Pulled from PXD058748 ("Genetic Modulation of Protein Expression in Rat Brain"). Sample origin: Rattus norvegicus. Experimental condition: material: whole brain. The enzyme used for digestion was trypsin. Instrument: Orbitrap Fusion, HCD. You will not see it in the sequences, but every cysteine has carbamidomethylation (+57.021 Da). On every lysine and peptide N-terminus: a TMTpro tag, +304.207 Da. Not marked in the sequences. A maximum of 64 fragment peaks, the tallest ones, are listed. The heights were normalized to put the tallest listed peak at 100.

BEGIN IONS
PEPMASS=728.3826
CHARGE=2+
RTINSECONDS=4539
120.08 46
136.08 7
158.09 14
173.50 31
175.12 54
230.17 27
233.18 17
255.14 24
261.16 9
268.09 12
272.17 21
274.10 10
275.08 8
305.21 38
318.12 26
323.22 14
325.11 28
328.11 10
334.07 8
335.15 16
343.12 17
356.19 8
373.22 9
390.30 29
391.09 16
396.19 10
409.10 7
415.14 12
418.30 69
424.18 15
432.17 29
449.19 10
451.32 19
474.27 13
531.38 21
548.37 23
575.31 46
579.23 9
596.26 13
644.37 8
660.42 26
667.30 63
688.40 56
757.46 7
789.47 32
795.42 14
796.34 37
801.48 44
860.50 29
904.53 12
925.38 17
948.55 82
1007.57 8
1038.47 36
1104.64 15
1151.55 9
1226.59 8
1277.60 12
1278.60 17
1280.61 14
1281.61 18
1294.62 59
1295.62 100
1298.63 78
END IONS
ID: LLEEAFNCR (almost certain, 99%)
Chemical formula: C57[13C]7H103N15[15N]2O19S; Monoisotopic mass: 1454.7512 Da; Mass error: -0.4 ppm; Organism: Rattus norvegicus; Order taken from the database: none
Marked peaks: {"120.08": "imm(F)", "158.09": "y1-NH3", "175.12": "y1", "305.21": "intact tag", "318.12": "y2-NH3", "335.15": "y2", "390.30": "a1", "418.30": "b1", "432.17": "y3-NH3", "449.19": "y3", "531.38": "b2", "579.23": "y4-NH3", "596.26": "y4", "660.42": "b3", "667.30": "y5", "789.47": "b4", "796.34": "y6", "860.50": "b5", "925.38": "y7", "1007.57": "b6", "1038.47": "y8"}